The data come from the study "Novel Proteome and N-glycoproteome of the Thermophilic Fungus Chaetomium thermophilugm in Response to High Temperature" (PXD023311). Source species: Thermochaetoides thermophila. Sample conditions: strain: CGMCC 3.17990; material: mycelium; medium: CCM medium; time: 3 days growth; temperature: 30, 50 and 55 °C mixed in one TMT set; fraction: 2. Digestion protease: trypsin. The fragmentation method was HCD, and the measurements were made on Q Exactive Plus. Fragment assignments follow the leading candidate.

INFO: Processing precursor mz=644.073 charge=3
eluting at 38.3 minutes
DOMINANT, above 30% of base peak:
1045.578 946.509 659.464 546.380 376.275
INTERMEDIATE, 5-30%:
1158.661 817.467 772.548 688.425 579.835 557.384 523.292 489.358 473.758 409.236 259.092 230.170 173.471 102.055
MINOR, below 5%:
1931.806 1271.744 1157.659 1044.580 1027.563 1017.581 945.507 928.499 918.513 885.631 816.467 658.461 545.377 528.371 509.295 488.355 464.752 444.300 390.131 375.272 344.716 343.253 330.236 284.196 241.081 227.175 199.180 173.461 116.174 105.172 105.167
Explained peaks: {"y1 +K[TMT6plex]": 376.275, "y2 +L": 489.358, "y3 +G": 546.380, "y4 +L": 659.464, "y4^2": 330.236, "y5 +L": 772.548, "y6 +L": 885.631, "b1 +[TMT6plex]-L": 343.253, "b2 +T": 444.300, "b3 +L": 557.384, "b4 +M": 688.425, "b5 +E": 817.467, "b6 +E": 946.509, "b7 +V": 1045.578, "b8 +L": 1158.661, "b9 +L": 1271.744, "y3-H2O": 528.371, "b6-H2O": 928.499, "b7-H2O": 1027.563, "a6": 918.513, "a7": 1017.581, "internal LL-CO": 199.180, "internal LL": 227.175, "internal EE-H2O": 241.081, "internal EE": 259.092, "internal LLG": 284.196, "internal MEE": 390.131, "imm. E": 102.055, "whole tag": 230.170}
Suggested sequence: [TMT6plex]-LTLMEEVLLLGLK[TMT6plex] (confident)
PTMs: a TMT 6/10/11-plex tag on the N-terminus and a TMT 6/10/11-plex tag on K13
Taxon: Chaetomium thermophilum
Order not fixed by the main ion series: none